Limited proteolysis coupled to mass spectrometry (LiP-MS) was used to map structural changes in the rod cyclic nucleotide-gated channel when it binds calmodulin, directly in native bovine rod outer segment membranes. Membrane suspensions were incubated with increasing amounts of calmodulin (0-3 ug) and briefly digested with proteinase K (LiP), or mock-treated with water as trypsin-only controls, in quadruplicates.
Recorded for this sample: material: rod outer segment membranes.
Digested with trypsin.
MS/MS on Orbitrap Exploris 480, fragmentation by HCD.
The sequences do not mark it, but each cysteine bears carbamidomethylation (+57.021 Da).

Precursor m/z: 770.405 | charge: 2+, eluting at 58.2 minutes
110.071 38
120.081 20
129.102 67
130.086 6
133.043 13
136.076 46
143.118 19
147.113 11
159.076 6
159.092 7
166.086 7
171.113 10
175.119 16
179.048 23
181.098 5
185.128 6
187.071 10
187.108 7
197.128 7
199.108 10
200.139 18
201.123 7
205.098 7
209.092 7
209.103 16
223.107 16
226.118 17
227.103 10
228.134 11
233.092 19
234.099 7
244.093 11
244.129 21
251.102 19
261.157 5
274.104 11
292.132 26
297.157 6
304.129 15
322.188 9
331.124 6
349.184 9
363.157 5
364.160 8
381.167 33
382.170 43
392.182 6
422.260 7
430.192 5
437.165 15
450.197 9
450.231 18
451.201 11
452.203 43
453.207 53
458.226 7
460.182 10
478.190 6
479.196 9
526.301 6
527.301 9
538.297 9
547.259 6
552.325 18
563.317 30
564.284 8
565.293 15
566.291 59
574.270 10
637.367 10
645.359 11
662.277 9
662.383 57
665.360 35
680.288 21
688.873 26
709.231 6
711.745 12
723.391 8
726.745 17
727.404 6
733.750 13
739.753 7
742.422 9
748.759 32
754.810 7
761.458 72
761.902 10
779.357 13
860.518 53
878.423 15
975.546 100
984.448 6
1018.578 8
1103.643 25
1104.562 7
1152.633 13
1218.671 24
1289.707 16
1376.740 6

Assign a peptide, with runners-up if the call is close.
YSADKDVVVLTSSR, 99%

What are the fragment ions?
ion	m/z
Imm-Y	136.076
y1	175.119
a2	223.107
b2-H2O	233.092
b2	251.102
int SAD	274.104
b3-H2O	304.129
y3	349.184
int ADKD	430.192
b4	437.165
y4	450.231
int DKDV	458.226
y10++	552.325
y5	563.317
y12++	645.359
b6-H2O	662.277
y6	662.383
b6	680.288
y13++	688.873
y7	761.458
b7	779.357
y8	860.518
b8	878.423
y9	975.546
y10	1103.643
y11	1218.671
y12	1289.707
y13	1376.740

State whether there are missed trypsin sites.
n = 1; after K5.